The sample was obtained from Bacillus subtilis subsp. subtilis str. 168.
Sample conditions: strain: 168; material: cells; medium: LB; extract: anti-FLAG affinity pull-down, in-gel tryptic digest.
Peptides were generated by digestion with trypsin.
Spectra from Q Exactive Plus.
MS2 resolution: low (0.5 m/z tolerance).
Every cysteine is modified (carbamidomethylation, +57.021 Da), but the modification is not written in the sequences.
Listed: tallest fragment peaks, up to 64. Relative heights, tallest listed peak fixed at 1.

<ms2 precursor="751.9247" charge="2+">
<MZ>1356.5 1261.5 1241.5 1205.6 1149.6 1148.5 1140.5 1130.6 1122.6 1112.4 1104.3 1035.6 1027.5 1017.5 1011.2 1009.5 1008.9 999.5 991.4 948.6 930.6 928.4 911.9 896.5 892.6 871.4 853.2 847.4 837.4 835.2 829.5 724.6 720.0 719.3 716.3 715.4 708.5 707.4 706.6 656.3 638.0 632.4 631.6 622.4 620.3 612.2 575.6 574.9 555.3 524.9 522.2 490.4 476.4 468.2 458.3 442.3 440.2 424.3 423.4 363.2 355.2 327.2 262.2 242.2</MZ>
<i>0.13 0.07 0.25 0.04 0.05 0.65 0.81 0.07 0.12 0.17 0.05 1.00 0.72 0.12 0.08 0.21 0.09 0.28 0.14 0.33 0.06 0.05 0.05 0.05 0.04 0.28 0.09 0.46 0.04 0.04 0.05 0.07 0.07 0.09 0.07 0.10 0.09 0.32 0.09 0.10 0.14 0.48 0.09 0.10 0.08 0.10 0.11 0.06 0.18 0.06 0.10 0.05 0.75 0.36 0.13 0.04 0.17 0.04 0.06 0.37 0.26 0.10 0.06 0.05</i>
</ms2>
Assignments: 262.2 is y2+, 363.2 is y3+, 476.4 is y4+, 632.4 is y6+, 847.4 is y8+, 948.6 is y9+, 1035.6 is y10+, 1148.5 is y11+, 574.9 is y11++, 1261.5 is y12+, 631.6 is y12++, 242.2 is b3+, 355.2 is b4+, 468.2 is b5+, 555.3 is b6+, 656.3 is b7+, 871.4 is b9+, 928.4 is b10+, 1027.5 is b11+, 1140.5 is b12+, 1241.5 is b13+, 1356.5 is b14+, 458.3 is y4-H2O+, 829.5 is y8-H2O+, 1017.5 is y10-H2O+, 1130.6 is y11-H2O+, 622.4 is y12-H2O++, 1009.5 is b11-H2O+, 1122.6 is b12-H2O+, 327.2 is a4+, 440.2 is a5+, 999.5 is a11+, 1149.6 is y11+ M+1
Top candidate: GIAIISTSQGVLTDK
Probability: 0.99
Competing matches: -
Calculated mass: 1501.8352 Da
Mass error: -0.2 ppm
Organism: Bacillus subtilis
Precursor neutral mass: 1501.835 Da
Termini: one end was not made by the enzyme
Residues the ladder does not order: G1-A3, S8-Q9